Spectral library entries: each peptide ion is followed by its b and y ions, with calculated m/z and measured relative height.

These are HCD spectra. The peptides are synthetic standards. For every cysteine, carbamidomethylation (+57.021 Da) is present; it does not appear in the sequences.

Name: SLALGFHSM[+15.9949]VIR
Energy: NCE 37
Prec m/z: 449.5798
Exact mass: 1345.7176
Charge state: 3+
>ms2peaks
m/z=201.1234 I=100 ion=b2
m/z=379.7025 I=57 ion=y6++
m/z=621.3389 I=57 ion=y5
m/z=175.1190 I=52 ion=y1
m/z=481.7475 I=29 ion=y8++
m/z=758.3978 I=24 ion=y6
m/z=272.1605 I=14 ion=b3
m/z=387.2714 I=14 ion=y3
m/z=288.2030 I=10 ion=y2
m/z=453.2367 I=10 ion=y7++
m/z=534.3068 I=10 ion=y4
m/z=538.2895 I=10 ion=y9++
m/z=962.4877 I=10 ion=y8
m/z=573.8080 I=5 ion=y10++
$$$$

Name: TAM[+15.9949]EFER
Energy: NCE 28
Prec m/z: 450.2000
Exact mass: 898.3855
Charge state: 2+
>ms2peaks
m/z=727.3079 I=100 ion=y5
m/z=580.2725 I=68 ion=y4
m/z=173.0921 I=50 ion=b2
m/z=451.2299 I=32 ion=y3
m/z=364.1576 I=26 ion=y5++
m/z=399.6762 I=20 ion=y6++
m/z=175.1190 I=16 ion=y1
m/z=798.3451 I=13 ion=y6
m/z=304.1616 I=9 ion=y2
$$$$

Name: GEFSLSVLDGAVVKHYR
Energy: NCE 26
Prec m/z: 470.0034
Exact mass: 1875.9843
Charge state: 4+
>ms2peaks
m/z=522.7829 I=100 ion=y9++
m/z=579.3250 I=100 ion=y10++
m/z=465.2694 I=45 ion=y8++
m/z=672.3751 I=40 ion=y12++
m/z=628.8591 I=22 ion=y11++
m/z=187.0713 I=19 ion=b2
m/z=728.9172 I=19 ion=y13++
m/z=702.4045 I=14 ion=y5
m/z=475.2412 I=12 ion=y3
m/z=386.5524 I=10 ion=y10+++
m/z=772.4332 I=9 ion=y14++
m/z=603.3362 I=8 ion=y4
m/z=621.2878 I=7 ion=b6
m/z=401.2401 I=6 ion=y6++
m/z=421.1718 I=5 ion=b4
m/z=801.4730 I=5 ion=y6
m/z=175.1190 I=4 ion=y1
m/z=929.5316 I=4 ion=y8
m/z=334.1397 I=3 ion=b3
m/z=338.1823 I=3 ion=y2
m/z=351.7059 I=3 ion=y5++
m/z=436.7587 I=3 ion=y7++
m/z=534.2559 I=3 ion=b5
m/z=1044.5585 I=3 ion=y9
m/z=348.8577 I=2 ion=y9+++
m/z=419.5752 I=2 ion=y11+++
m/z=564.3140 I=2 ion=y15+++
m/z=720.3563 I=2 ion=b7
$$$$

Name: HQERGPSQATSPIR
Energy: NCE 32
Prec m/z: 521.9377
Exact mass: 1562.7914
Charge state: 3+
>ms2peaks
m/z=713.8735 I=100 ion=y13++
m/z=649.8442 I=42 ion=y12++
m/z=175.1190 I=14 ion=y1
m/z=573.3355 I=14 ion=y5
m/z=644.3726 I=14 ion=y6
m/z=460.7203 I=13 ion=b8++
m/z=266.1248 I=9 ion=b2
m/z=472.2878 I=9 ion=y4
m/z=496.2389 I=9 ion=b9++
m/z=590.2787 I=7 ion=b11++
m/z=385.2558 I=6 ion=y3
m/z=585.3229 I=6 ion=y11++
m/z=396.6910 I=4 ion=b7++
m/z=546.7627 I=4 ion=b10++
m/z=695.3471 I=3 ion=b13++
m/z=772.4312 I=3 ion=y7
m/z=276.1379 I=2 ion=b4++
m/z=304.6486 I=2 ion=b5++
m/z=353.1750 I=2 ion=b6++
m/z=859.4632 I=2 ion=y8
m/z=920.4333 I=2 ion=b8
m/z=1013.5374 I=2 ion=y10
m/z=193.1315 I=1 ion=y3++
m/z=507.2724 I=1 ion=y10++
m/z=638.8051 I=1 ion=b12++
m/z=792.3748 I=1 ion=b7
m/z=956.5160 I=1 ion=y9
$$$$

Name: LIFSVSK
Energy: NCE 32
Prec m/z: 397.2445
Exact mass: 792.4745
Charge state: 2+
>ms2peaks
m/z=567.3137 I=100 ion=y5
m/z=234.1448 I=93 ion=y2
m/z=420.2453 I=36 ion=y4
m/z=333.2133 I=28 ion=y3
m/z=680.3978 I=20 ion=y6
m/z=147.1128 I=17 ion=y1
m/z=227.1754 I=16 ion=b2
$$$$

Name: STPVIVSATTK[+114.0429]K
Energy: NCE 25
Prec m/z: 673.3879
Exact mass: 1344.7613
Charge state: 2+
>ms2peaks
m/z=579.3481 I=100 ion=y10++
m/z=848.4836 I=24 ion=y7
m/z=749.4152 I=21 ion=y6
m/z=961.5677 I=18 ion=y8
m/z=385.2082 I=7 ion=b4
m/z=1157.6888 I=7 ion=y10
m/z=498.2922 I=6 ion=b5
m/z=662.3832 I=6 ion=y5
m/z=591.3461 I=5 ion=y4
m/z=189.0870 I=3 ion=b2
m/z=597.3607 I=3 ion=b6
m/z=490.2984 I=2 ion=y3
m/z=1060.6361 I=2 ion=y9
m/z=147.1128 I=1 ion=y1
m/z=286.1397 I=1 ion=b3
m/z=389.2507 I=1 ion=y2
m/z=481.2875 I=1 ion=y8++
m/z=629.8719 I=1 ion=y11++
$$$$

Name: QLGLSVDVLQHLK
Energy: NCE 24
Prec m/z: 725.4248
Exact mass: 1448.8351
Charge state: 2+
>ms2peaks
m/z=1038.5942 I=100 ion=y9
m/z=1208.6997 I=78 ion=y11
m/z=852.4938 I=65 ion=y7
m/z=242.1499 I=46 ion=b2
m/z=951.5622 I=42 ion=y8
m/z=604.8535 I=37 ion=y11++
m/z=299.1714 I=25 ion=b3
m/z=397.2558 I=25 ion=y3
m/z=638.3984 I=22 ion=y5
m/z=412.2554 I=21 ion=b4
m/z=525.3143 I=21 ion=y4
m/z=519.8007 I=19 ion=y9++
m/z=147.1128 I=18 ion=y1
m/z=737.4669 I=18 ion=y6
m/z=260.1969 I=15 ion=y2
m/z=1151.6783 I=14 ion=y10
m/z=661.3956 I=12 ion=y12++
m/z=652.3721 I=11 ion=b12++
m/z=499.2875 I=10 ion=b5
m/z=576.3428 I=8 ion=y10++
m/z=713.3828 I=6 ion=b7
m/z=812.4512 I=5 ion=b8
m/z=1190.6528 I=5 ion=b11
m/z=476.2847 I=3 ion=y8++
m/z=598.3559 I=3 ion=b6
m/z=1321.7838 I=3 ion=y12
m/z=595.8300 I=2 ion=b11++
m/z=925.5353 I=2 ion=b9
$$$$

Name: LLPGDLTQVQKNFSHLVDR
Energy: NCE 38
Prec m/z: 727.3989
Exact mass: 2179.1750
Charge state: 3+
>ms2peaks
m/z=175.1190 I=100 ion=y1
m/z=987.5007 I=76 ion=y8
m/z=726.3893 I=56 ion=y6
m/z=1243.6542 I=49 ion=y10
m/z=873.4577 I=47 ion=y7
m/z=1115.5956 I=40 ion=y9
m/z=639.3573 I=38 ion=y5
m/z=502.2984 I=36 ion=y4
m/z=389.2143 I=34 ion=y3
m/z=977.5107 I=29 ion=y17++
m/z=290.1459 I=23 ion=y2
m/z=1342.7227 I=23 ion=y11
m/z=227.1754 I=22 ion=b2
m/z=786.4181 I=20 ion=y13++
m/z=671.8649 I=17 ion=y11++
m/z=928.9843 I=16 ion=y16++
m/z=727.9037 I=15 ion=b13++
m/z=900.4736 I=15 ion=y15++
m/z=622.3307 I=12 ion=y10++
m/z=320.1823 I=6 ion=y5++
m/z=735.8942 I=6 ion=y12++
m/z=842.9601 I=5 ion=y14++
m/z=558.3015 I=4 ion=y9++
$$$$

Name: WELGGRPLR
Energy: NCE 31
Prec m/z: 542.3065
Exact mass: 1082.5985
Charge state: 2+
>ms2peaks
m/z=384.7456 I=100 ion=y7++
m/z=385.2558 I=57 ion=y3
m/z=175.1190 I=43 ion=y1
m/z=316.1292 I=43 ion=b2
m/z=768.4839 I=29 ion=y7
m/z=909.4941 I=29 ion=b8
$$$$

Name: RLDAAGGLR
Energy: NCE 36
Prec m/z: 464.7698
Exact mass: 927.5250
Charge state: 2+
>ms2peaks
m/z=456.2565 I=100 ion=b4
m/z=544.3202 I=67 ion=y6
m/z=641.3365 I=67 ion=b7
m/z=175.1190 I=61 ion=y1
m/z=385.2194 I=54 ion=b3
m/z=659.3471 I=39 ion=y7
m/z=772.4312 I=35 ion=y8
m/z=754.4206 I=16 ion=b8
m/z=527.2936 I=12 ion=b5
m/z=584.3151 I=12 ion=b6
m/z=473.2831 I=9 ion=y5
m/z=270.1924 I=7 ion=b2
m/z=402.2459 I=7 ion=y4
m/z=292.6612 I=5 ion=b6++
m/z=264.1505 I=4 ion=b5++
m/z=288.2030 I=4 ion=y2
m/z=321.1719 I=1 ion=b7++
m/z=345.2245 I=1 ion=y3
$$$$

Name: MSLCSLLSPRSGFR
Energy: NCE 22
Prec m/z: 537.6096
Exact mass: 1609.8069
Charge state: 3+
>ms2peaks
m/z=740.3904 I=100 ion=y13++
m/z=640.3324 I=96 ion=y11++
m/z=696.8745 I=86 ion=y12++
m/z=560.3171 I=47 ion=y10++
m/z=219.0798 I=25 ion=b2
m/z=403.7170 I=20 ion=y7++
m/z=460.2591 I=12 ion=y8++
m/z=516.8011 I=10 ion=y9++
m/z=492.1945 I=5 ion=b4
m/z=332.1638 I=4 ion=b3
m/z=360.2010 I=4 ion=y6++
m/z=805.3947 I=2 ion=b7
$$$$